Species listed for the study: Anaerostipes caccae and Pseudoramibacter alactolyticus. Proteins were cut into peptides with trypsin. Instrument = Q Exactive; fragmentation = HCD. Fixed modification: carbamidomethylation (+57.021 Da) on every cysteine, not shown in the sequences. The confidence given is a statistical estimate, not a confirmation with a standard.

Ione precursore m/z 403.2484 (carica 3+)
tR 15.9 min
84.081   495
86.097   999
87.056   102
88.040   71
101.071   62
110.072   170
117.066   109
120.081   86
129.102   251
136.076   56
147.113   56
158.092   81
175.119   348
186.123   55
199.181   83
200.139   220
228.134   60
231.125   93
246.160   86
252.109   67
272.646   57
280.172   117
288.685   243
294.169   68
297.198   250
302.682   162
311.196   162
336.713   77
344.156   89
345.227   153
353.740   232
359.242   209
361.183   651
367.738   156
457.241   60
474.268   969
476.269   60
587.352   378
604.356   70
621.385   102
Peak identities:
86.097 → L/I immonium
474.268 → y4
361.183 → y3
84.081 → K-NH3 immonium
587.352 → y5
175.119 → y1
129.102 → b2++
200.139 → internal NL-CO
110.072 → H immonium
302.682 → b5-NH3++
311.196 → b5++
367.738 → b6++
621.385 → b5
87.056 → N immonium
344.156 → y3-NH3
158.092 → y1-NH3
604.356 → b5-NH3
252.109 → internal HN
457.241 → y4-NH3
228.134 → internal NL
476.269 → y8++
Ranking:
1) KKHNLLIGER	high
PTMs: none
Chemical formula: C53H94N18O14
Monoisotopic mass: 1206.7197 Da
Error: +3.0 ppm
Share of listed intensity explained: 72%
Bond coverage: 5 of 9
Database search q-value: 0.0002
Measured neutral mass: 1206.723 Da